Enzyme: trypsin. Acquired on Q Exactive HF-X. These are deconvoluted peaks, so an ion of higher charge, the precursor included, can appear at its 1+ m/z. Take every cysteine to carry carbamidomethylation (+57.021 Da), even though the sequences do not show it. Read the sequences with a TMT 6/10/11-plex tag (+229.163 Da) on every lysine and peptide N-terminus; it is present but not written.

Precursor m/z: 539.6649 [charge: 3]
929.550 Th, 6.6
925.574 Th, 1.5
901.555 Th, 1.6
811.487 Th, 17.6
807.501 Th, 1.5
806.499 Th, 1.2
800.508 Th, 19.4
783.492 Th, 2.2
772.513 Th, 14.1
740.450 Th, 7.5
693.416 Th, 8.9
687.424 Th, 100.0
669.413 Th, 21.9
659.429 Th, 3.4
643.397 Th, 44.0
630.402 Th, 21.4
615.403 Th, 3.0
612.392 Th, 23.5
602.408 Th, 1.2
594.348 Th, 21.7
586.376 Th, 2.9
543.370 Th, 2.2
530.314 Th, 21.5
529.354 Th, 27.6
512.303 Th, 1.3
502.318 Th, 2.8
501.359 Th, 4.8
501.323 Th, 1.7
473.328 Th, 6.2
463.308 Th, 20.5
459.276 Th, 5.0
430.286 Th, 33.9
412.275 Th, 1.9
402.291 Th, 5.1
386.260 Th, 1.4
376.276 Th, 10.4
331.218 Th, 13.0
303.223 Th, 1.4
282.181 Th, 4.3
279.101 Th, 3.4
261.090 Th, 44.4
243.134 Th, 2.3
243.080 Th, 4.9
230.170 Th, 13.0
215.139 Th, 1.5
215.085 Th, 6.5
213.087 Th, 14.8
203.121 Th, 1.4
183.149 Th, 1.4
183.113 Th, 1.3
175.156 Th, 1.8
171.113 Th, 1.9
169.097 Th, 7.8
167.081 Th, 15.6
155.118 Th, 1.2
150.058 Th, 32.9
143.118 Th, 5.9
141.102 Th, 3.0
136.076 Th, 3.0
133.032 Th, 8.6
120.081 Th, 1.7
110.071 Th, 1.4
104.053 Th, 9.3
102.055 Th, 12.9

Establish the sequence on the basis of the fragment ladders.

The uncharged mass of the precursor at m/z 539.6649 (3+) is 1615.973 Da.

y ladder from the C-terminus, baseline water + proton = 19.018:
y1 376.276: +357.258 = K(+229.16)
y2 463.308: +87.032 = S
y3 594.348: +131.040 = M
y4 693.416: +99.068 = V
y5 806.499: +113.083 = L/I
End of the y ladder to MH+: 810.48 = a stretch of undetermined residues

In the b series, reading runs from the N-terminus and begins at a proton (1.007):
b 459.276: +458.269 = a gap consistent with Q + T, after taking off the terminal +229.16
b 530.314: +71.038 = A
b 643.397: +113.083 = L/I
b 740.450: +97.053 = P
b 811.487: +71.037 = A

Together the steps give <458.269>ALPALVMSK, with each open stretch written as its mass. L stands for leucine or isoleucine, which have the same mass.

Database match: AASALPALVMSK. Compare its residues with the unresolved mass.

Gap 458.269 -> [TMT6plex]-AAS (458.269)
Peptide mass: 1615.974 Da (calculated).

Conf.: 0.99
Identified fragments: y1 (376.276), y2 (463.308), y3 (594.348), y4 (693.416), y5 (806.499), b3 (459.276), b4 (530.314), b5 (643.397), b6 (740.450), b7 (811.487), b4-18 (512.303), a4 (502.318), a5 (615.403), a7 (783.492), internal-ALP (282.181), Imm-M (104.053), tag ion (230.170)